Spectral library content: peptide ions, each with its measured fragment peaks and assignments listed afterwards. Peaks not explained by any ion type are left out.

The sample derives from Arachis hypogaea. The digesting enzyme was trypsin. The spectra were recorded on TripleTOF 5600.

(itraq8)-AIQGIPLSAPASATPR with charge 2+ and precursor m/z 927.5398
175.120 111 y1
255.145 67 y2-NH3
272.174 110 y2
348.259 138 a1
376.248 999 b1
461.339 155 a2
489.328 451 b2
589.402 94 a3
617.392 174 b3
674.417 294 b4
699.370 92 y7
787.506 438 b5
857.459 110 y9
919.044 83 precursor-NH3^2
1049.577 115 y11-H2O
1067.582 949 y11
1155.690 116 b9
1180.648 93 y12
1237.692 157 y13
1348.714 114 y14-NH3
1365.760 157 y14
1478.816 304 y15
Estimated confidence: 99%